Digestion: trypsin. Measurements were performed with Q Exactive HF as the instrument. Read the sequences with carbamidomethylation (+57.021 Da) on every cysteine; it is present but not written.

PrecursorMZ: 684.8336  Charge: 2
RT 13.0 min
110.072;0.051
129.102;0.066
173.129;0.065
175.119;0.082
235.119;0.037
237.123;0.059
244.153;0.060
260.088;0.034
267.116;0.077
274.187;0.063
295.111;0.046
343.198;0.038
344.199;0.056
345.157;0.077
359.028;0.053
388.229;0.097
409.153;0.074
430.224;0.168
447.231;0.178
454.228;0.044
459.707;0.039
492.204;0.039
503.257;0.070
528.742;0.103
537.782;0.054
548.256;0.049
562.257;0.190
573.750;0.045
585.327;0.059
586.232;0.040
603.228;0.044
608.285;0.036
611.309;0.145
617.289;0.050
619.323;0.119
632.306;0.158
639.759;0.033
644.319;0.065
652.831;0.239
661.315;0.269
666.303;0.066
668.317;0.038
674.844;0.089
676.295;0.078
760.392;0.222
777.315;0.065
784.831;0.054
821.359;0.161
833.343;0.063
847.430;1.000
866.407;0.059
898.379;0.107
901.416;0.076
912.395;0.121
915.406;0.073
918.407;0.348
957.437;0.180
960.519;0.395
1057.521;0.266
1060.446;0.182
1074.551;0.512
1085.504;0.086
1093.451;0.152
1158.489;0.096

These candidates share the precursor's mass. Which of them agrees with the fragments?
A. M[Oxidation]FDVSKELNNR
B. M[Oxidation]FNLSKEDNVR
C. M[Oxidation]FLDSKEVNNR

Answer: B

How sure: very high, 99%
Peak assignments:
- 175.119: y1
- 274.187: y2
- 388.229: y3
- 503.257: y4
- 632.306: y5
- 760.392: y6
- 847.430: y7
- 960.519: y8
- 1074.551: y9
- 537.782: y9^2
- 611.309: y10^2
- 295.111: b2
- 409.153: b3
- 866.407: b7
- 1057.521: y9-17
- 345.157: b3-64
- 267.116: a2
- 652.831: prec-64^2